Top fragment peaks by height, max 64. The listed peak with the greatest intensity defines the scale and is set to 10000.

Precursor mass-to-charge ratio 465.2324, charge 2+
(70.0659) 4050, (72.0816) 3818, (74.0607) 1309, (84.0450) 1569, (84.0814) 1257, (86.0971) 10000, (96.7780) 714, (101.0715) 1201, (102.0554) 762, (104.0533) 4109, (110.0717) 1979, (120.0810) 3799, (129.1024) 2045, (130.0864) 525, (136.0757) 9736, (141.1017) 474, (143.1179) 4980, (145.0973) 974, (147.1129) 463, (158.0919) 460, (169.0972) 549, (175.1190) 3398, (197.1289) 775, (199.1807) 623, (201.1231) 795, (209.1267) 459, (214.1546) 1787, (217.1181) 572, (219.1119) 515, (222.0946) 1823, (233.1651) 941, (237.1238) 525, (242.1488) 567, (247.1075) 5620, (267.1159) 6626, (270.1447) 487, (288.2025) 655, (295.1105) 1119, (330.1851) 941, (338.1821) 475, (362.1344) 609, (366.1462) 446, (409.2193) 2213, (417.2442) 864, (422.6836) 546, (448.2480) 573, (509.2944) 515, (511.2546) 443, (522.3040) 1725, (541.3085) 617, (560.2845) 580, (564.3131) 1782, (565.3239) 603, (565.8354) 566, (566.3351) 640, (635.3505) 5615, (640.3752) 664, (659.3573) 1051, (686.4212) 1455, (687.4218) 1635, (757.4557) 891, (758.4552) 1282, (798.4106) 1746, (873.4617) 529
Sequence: MYAFLER (0.98)
Mods: none
Chemical formula: C43H64N10O11S
Calculated mass: 928.4477 Da
Bond coverage: 5 of 6
Residues whose order the peaks leave open: L5-E6
Assignments:
| m/z | ion |
|---|---|
| 84.0450 | immonium E-H2O |
| 86.0971 | immonium L/I |
| 102.0554 | immonium E |
| 104.0533 | immonium M |
| 120.0810 | immonium F |
| 136.0757 | immonium Y |
| 158.0919 | y_1-NH3 |
| 175.1190 | y_1 |
| 219.1119 | int(AF) |
| 267.1159 | a_2 |
| 295.1105 | b_2 |
| 366.1462 | b_3 |
| 417.2442 | y_3 |
| 564.3131 | y_4 |
| 635.3505 | y_5 |
| 798.4106 | y_6 |

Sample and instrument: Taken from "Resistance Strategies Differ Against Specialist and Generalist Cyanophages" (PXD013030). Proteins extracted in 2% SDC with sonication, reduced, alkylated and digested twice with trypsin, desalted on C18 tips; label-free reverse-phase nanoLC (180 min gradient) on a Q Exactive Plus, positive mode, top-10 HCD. Recorded for this sample: organism: Synechococcus; treatment: cyanophage infection. The digestion used trypsin. Fragmentation method: HCD.